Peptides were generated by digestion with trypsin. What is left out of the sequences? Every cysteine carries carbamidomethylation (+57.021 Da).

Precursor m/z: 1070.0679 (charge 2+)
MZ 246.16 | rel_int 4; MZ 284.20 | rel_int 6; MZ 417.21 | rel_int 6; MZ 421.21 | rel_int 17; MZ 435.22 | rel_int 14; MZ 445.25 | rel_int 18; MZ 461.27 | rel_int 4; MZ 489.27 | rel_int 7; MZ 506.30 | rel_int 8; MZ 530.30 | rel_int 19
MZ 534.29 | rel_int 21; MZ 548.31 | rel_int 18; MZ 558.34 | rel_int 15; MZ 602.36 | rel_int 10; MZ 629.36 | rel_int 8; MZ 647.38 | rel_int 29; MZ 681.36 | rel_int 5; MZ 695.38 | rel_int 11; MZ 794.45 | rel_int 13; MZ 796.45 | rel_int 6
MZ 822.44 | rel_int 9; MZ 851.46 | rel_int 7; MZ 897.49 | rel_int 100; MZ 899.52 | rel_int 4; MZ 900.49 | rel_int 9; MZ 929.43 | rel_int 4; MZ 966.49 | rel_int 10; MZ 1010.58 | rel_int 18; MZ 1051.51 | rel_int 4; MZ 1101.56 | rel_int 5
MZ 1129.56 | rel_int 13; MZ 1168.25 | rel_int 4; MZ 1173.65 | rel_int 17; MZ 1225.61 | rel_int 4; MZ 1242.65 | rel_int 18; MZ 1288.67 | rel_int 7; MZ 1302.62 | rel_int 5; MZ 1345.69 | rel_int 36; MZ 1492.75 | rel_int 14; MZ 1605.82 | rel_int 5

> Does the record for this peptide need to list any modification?
No, there is none to report.

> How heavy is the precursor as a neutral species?
Computed: 2138.121 Da. Method: (m/z − 1.00728) × 2.

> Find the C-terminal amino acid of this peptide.
Arginine (R)

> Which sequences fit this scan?
VSYALLFGDYLPQNIQAAR (confidence 99%)

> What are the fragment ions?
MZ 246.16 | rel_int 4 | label y2; MZ 284.20 | rel_int 6 | label none; MZ 417.21 | rel_int 6 | label none; MZ 421.21 | rel_int 17 | label b4; MZ 435.22 | rel_int 14 | label internal-SYAL; MZ 445.25 | rel_int 18 | label y4; MZ 461.27 | rel_int 4 | label internal-YALL; MZ 489.27 | rel_int 7 | label none; MZ 506.30 | rel_int 8 | label a5; MZ 530.30 | rel_int 19 | label none
MZ 534.29 | rel_int 21 | label b5; MZ 548.31 | rel_int 18 | label none; MZ 558.34 | rel_int 15 | label y5; MZ 602.36 | rel_int 10 | label none; MZ 629.36 | rel_int 8 | label b6-H2O; MZ 647.38 | rel_int 29 | label b6; MZ 681.36 | rel_int 5 | label none; MZ 695.38 | rel_int 11 | label none; MZ 794.45 | rel_int 13 | label b7; MZ 796.45 | rel_int 6 | label none
MZ 822.44 | rel_int 9 | label none; MZ 851.46 | rel_int 7 | label b8; MZ 897.49 | rel_int 100 | label y8; MZ 899.52 | rel_int 4 | label none; MZ 900.49 | rel_int 9 | label none; MZ 929.43 | rel_int 4 | label none; MZ 966.49 | rel_int 10 | label b9; MZ 1010.58 | rel_int 18 | label y9; MZ 1051.51 | rel_int 4 | label none; MZ 1101.56 | rel_int 5 | label a10
MZ 1129.56 | rel_int 13 | label b10; MZ 1168.25 | rel_int 4 | label none; MZ 1173.65 | rel_int 17 | label y10; MZ 1225.61 | rel_int 4 | label none; MZ 1242.65 | rel_int 18 | label b11; MZ 1288.67 | rel_int 7 | label y11; MZ 1302.62 | rel_int 5 | label none; MZ 1345.69 | rel_int 36 | label y12; MZ 1492.75 | rel_int 14 | label y13; MZ 1605.82 | rel_int 5 | label y14

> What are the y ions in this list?
y2, y4, y5, y8, y9, y10, y11, y12, y13 and y14.

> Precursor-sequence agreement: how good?
The expected m/z is 1070.0653, making the error +2.4 ppm.